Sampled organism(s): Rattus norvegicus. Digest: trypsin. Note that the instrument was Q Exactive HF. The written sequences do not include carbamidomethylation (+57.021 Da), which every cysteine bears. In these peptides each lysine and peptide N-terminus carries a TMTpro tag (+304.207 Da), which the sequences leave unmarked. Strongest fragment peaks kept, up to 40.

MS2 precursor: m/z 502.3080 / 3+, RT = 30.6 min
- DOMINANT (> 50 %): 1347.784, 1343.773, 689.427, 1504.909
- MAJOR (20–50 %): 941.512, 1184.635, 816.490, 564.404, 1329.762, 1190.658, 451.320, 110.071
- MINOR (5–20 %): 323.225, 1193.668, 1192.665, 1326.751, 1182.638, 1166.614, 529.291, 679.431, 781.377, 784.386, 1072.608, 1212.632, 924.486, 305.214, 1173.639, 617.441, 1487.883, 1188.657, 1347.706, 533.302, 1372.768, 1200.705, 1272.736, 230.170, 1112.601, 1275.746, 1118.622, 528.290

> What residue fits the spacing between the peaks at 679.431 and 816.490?
The gap amounts to 137.059; the matching residue is histidine (H) at residue mass 137.059.

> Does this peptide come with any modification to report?
No, none.

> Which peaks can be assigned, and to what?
{"b3": 689.427, "parent": 1504.909, "b5": 941.512, "y4": 816.490, "y2": 564.404, "y1": 451.320, "immonium H": 110.071, "y3": 679.431, "b5-NH3": 924.486, "cleaved tag": 305.214}

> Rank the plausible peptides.
  RLDHDLK - very strong, 99%

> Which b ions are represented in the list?
b3 and b5.